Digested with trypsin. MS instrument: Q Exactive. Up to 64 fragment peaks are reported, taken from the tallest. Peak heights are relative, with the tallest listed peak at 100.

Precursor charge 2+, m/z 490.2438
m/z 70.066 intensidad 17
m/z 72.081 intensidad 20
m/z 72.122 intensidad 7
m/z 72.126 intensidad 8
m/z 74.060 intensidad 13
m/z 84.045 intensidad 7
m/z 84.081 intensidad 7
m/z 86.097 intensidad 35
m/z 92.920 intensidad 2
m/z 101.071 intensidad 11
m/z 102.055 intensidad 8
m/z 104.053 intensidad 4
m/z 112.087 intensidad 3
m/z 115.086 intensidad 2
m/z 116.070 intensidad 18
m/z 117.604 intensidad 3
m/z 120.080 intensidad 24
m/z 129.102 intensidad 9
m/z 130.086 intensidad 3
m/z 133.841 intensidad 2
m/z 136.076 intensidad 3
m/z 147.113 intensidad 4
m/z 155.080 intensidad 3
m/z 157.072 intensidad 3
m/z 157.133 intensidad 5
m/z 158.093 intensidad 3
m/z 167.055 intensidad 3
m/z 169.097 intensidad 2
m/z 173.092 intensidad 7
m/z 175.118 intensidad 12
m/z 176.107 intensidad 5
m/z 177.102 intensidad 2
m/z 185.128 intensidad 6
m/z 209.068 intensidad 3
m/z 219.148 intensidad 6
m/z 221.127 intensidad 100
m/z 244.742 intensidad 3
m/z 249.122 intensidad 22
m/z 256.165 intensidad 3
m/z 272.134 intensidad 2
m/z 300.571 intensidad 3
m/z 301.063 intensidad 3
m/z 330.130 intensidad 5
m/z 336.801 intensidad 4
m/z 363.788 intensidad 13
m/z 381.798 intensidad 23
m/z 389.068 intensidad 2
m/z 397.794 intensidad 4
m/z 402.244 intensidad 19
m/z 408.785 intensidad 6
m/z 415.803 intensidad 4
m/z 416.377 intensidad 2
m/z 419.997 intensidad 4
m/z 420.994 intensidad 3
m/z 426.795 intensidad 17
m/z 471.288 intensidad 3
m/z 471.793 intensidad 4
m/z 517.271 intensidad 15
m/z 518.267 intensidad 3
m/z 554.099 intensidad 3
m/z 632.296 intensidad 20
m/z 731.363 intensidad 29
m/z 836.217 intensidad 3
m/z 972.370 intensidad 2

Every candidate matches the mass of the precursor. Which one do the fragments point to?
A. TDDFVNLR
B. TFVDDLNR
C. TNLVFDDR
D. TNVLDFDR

Candidate B. b and y ions matched: 2 for A, 6 for B, 1 for C and 1 for D.

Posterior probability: 0.99
Fragment matches:
a2 221.127
Imm-L/I 86.097
y6 731.363
Imm-F 120.080
b2 249.122
Imm-V 72.081
y5 632.296
y3 402.244
y4 517.271
a1 74.060
y1 175.118
internal VDD 330.130
y1-NH3 158.093
Imm-R-NH3 112.087
y2-NH3 272.134